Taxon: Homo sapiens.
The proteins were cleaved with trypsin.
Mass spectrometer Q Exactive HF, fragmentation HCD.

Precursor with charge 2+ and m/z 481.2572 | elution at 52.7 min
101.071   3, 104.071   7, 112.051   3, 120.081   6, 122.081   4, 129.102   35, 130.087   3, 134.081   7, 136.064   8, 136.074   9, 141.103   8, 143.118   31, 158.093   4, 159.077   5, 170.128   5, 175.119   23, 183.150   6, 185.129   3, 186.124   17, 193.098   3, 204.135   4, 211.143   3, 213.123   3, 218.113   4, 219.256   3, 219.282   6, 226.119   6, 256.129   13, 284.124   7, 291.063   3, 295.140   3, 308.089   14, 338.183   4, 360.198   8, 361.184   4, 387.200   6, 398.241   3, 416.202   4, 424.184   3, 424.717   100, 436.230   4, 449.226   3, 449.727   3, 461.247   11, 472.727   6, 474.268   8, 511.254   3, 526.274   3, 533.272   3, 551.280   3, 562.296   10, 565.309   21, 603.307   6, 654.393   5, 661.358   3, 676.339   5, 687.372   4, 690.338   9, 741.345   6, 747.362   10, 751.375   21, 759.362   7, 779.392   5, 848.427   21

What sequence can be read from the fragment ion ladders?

The precursor, m/z 481.2572 with charge state 2+, has neutral mass 960.500 Da.

With water plus a proton (19.018) as the starting point, the y ladder from the C-terminus reads:
y1 175.119: +156.101 = R
y2 338.183: +163.064 = Y
y4 565.309: +227.126 = a gap consistent with A + R, or L/I + N, or Q + V
y5 751.375: +186.066 = E(+57.02)
y6 848.427: +97.052 = P
Beyond the last y ion, up to the whole peptide (MH+): 113.08 = L/I

b series, read from the N-terminus, beginning at a proton (1.007):
b2 211.143: +210.136 = a gap consistent with L/I + P
b4 511.254: +300.111 = a gap consistent with H + Y, or N + W
(MH+ - H2O) less the final b ion: 432.24 = residues not identified by this step

From b 511.254, y 565.309 and the neutral mass: 114.05 = N
From b 511.254, y 338.183 and the neutral mass: 113.08 = L/I

The sequence assigned to this spectrum is IPE[+57.0215]NIYR, and its computed mass is 960.503 Da. Caveat: nothing in these steps tells L from I.

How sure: strong, 90%
Peak annotations: y1 175.119 | y2 338.183 | y4 565.309 | y5 751.375 | y6 848.427 | y6^2+ 424.717 | b2 211.143 | b4 511.254 | y1-NH3 158.093 | y6-NH3^2+ 416.202 | a2 183.150 | imm. Y 136.074